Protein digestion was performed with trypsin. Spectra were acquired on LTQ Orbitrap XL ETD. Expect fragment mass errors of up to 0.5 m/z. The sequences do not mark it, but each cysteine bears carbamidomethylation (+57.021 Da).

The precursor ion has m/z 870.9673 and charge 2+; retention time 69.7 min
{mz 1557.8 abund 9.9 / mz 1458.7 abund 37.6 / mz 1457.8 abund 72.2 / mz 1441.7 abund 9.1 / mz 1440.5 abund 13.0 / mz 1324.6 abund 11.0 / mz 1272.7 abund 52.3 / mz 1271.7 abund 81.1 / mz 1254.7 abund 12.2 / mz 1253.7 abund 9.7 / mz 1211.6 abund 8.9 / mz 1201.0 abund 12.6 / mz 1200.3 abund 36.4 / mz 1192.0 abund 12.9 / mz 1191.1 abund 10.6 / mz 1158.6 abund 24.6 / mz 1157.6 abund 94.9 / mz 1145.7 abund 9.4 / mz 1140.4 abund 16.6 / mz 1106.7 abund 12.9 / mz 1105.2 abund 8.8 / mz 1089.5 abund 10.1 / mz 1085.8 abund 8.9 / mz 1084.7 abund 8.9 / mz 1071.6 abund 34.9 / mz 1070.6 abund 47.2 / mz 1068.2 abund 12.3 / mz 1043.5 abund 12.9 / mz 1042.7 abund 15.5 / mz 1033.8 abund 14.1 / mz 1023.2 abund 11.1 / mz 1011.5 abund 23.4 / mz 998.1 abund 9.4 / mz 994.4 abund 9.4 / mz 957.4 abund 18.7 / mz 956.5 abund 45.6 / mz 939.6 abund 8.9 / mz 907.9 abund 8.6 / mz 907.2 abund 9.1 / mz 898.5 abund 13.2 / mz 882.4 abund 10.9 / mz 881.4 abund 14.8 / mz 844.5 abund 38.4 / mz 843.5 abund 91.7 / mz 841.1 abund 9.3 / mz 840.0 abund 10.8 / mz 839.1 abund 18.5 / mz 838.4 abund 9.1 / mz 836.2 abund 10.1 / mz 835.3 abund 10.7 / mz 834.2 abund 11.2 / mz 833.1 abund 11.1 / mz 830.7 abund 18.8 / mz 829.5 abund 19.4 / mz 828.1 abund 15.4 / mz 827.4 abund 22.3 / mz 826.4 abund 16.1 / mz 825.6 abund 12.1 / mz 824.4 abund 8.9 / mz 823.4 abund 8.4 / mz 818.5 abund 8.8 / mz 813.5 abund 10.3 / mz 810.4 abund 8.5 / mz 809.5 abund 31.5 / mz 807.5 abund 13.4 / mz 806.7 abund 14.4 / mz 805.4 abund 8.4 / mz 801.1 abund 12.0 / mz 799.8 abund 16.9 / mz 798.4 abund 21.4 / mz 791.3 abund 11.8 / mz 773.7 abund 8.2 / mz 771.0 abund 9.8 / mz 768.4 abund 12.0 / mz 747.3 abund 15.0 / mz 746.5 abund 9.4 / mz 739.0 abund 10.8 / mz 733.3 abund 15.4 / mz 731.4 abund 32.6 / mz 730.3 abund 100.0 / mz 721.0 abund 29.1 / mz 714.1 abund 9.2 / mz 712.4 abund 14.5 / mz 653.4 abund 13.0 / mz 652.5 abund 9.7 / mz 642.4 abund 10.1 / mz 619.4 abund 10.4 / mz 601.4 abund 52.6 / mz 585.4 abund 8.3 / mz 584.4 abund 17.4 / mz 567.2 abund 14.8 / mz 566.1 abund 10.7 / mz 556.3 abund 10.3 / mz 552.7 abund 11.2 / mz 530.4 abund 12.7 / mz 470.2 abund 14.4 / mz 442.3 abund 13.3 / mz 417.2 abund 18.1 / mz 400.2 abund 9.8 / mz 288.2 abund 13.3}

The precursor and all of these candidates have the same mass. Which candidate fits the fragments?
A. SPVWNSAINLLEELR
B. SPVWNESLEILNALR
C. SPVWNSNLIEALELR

Answer: C (SPVWNSNLIEALELR).

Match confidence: confident
Assigned peaks: y2 288.2, y3 417.2, y4 530.4, y5 601.4, y6 730.3, y7 843.5, y8 956.5, y9 1070.6, y10 1157.6, y11 1271.7, y12 1457.8, y14++ 827.4, b4 470.2, b8 898.5, b9 1011.5, b11 1211.6, b12 1324.6, y3-NH3 400.2, y6-H2O 712.4, y7-NH3 826.4, y11-H2O 1253.7, b5-NH3 567.2, b8-NH3 881.4, a4 442.3, a5 556.3, b5 or y5-NH3 584.4, y6 isotope 731.4, y7 isotope 844.5, y8 isotope 957.4, y9 isotope 1071.6, y10 isotope 1158.6, y11 isotope 1272.7, y12 isotope 1458.7